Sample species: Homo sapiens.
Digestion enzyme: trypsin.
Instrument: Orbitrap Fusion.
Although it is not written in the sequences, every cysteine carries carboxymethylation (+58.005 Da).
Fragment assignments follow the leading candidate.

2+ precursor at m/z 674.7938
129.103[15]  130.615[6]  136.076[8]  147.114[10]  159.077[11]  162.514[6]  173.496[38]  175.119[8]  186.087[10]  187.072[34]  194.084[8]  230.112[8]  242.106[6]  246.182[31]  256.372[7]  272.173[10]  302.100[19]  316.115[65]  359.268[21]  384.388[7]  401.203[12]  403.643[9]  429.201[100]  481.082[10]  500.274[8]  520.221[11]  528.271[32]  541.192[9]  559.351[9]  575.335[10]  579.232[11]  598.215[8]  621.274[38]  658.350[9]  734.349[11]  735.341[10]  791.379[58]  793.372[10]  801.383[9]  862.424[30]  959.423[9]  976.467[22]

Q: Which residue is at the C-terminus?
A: R (arginine).

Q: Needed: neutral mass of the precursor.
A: In daltons, 1347.573, from (m/z − 1.00728) × 2.

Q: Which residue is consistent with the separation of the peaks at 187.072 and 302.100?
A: They sit 115.028 apart, and that matches aspartate (D) (residue mass 115.027).

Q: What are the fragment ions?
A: 175.12 y1 +R | 272.17 y2 +P | 520.22 y4 +SC | 621.27 y5 +T | 734.35 y6 +L | 791.38 y7 +G | 862.42 y8 +A | 976.47 y9 +N | 187.07 b2 +DA | 302.10 b3 +D | 959.42 y9-NH3 | 541.19 b6-NH3 | 598.22 b7-NH3 | 159.08 a2

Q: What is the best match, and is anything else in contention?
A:
* DADANAGLTSCPR [0.99]

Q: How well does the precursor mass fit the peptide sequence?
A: The theoretical m/z is 674.7935, which gives an error of +0.4 ppm.

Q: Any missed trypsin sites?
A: Zero.

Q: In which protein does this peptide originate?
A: SH3 and PX domain-containing protein 2A (SH3PXD2A, Q5TCZ1), residues 739 to 751.

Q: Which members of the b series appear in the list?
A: b2 and b3.